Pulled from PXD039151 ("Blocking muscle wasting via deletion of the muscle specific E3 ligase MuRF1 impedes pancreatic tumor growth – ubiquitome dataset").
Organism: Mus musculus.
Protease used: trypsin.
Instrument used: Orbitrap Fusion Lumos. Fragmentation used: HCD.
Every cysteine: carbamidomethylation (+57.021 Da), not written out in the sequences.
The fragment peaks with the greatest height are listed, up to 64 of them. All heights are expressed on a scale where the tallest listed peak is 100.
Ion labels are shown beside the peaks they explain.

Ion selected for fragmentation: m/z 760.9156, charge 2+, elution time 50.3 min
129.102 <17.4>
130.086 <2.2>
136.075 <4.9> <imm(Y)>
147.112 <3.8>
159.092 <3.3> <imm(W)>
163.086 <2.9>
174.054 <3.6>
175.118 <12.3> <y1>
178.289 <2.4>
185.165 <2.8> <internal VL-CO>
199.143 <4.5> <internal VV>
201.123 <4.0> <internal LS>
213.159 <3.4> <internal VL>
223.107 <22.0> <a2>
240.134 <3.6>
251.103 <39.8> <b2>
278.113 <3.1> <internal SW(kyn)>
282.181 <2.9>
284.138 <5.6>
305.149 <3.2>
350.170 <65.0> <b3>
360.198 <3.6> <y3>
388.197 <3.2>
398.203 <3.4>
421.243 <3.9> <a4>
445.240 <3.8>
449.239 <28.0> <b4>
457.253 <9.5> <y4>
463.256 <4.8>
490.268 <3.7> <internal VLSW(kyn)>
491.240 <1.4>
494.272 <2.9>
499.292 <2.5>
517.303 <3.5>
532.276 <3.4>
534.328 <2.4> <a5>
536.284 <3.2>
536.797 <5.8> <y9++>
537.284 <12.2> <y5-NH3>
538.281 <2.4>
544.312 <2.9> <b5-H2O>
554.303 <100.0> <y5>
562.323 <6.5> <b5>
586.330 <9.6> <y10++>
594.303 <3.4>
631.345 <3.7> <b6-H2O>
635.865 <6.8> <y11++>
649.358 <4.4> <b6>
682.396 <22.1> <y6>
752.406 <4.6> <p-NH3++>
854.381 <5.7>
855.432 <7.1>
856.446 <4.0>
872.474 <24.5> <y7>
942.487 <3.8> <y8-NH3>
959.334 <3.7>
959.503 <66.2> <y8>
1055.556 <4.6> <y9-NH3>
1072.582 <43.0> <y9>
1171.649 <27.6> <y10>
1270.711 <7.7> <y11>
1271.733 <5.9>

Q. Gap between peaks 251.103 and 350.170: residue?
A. The peaks are 99.067 apart, matching valine (V) with residue mass 99.068.

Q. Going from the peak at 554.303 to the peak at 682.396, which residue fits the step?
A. The residue mass of lysine (K) is 128.095, which matches the gap of 128.093.

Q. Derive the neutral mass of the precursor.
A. Subtract 1.00728 from the m/z and multiply the result by 2: 1519.817 Da.

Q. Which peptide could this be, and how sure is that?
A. SYVVLSW(kyn)KPPGQR (90%)

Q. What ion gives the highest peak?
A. The peak at m/z 554.303 is assigned to y5, which represents the last 5 residues (PPGQR), charge 1+.

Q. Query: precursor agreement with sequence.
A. The calculated m/z equals 760.9146; accordingly, the error equals +1.3 ppm.

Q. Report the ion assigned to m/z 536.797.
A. At m/z 536.797 the ion is y9++, which denotes the last 9 residues (LSWKPPGQR), charge 2+.